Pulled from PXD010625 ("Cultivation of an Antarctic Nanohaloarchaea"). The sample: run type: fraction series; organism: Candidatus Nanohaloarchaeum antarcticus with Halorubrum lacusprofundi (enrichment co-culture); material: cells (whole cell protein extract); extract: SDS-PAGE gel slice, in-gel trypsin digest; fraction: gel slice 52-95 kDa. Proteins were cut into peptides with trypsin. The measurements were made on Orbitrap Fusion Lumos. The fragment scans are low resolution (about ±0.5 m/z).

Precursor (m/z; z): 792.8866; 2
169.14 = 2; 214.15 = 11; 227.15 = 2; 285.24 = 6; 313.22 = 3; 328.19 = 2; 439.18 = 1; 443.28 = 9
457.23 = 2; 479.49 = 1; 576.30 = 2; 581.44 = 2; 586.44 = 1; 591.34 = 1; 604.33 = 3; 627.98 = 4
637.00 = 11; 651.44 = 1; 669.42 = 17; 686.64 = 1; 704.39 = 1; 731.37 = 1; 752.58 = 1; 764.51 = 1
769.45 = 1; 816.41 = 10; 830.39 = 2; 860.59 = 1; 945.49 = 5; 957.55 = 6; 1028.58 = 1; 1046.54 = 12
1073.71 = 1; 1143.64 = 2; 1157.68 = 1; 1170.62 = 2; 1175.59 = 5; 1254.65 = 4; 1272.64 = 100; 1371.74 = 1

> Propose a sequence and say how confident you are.
AAAVPETEFPEPGNR
ID confidence: 0.99

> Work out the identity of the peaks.
b3	214.15
a4	285.24
b4	313.22
y3-H2O	328.19
y4	443.28
y11-H2O++	627.98
y11++	637.00
y6	669.42
b8	769.45
y7	816.41
y8	945.49
y9	1046.54
y10	1175.59
y11-H2O	1254.65
y11	1272.64

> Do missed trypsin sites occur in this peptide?
Zero missed sites.

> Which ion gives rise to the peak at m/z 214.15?
It is b3 at m/z 214.15: the first 3 residues (AAA), charge 1+.